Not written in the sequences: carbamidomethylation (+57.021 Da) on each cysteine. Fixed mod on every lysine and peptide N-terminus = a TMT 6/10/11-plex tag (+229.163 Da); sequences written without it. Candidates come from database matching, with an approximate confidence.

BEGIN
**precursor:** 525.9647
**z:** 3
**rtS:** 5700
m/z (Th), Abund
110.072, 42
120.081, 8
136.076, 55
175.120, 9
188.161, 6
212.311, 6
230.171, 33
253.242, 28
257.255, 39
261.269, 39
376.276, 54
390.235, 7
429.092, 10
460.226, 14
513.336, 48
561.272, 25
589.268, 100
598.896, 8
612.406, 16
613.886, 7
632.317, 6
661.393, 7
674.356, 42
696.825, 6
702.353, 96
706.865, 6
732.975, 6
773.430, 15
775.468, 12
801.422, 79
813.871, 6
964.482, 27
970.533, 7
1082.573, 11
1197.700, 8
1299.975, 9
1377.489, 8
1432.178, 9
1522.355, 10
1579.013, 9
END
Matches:
  DDEIVYVHK, high
PTMs: only the fixed ones; Formula: C66[13C]8H116N14[15N]2O21; Share of listed intensity explained: 71%; Bond coverage: 7 of 8; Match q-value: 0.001; Source protein: Receptor-type tyrosine-protein phosphatase N (MGAL_10B058537, A0A8B6CB66); Stretches of unproven order: D1-D2
Peak labels: immonium H (110.072), immonium Y (136.076), intact tag (230.171), y1 (376.276), b2 (460.226), y2 (513.336), a3 (561.272), b3 (589.268), y3 (612.406), a4 (674.356), b4 (702.353), a5 (773.430), y4 (775.468), b5 (801.422), b6 (964.482)

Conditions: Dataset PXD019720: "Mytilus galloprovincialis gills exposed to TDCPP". In terms of species, the sample is from Mytilus galloprovincialis. Peptides were generated by digestion with trypsin. Instrument for these spectra: LTQ Orbitrap Elite.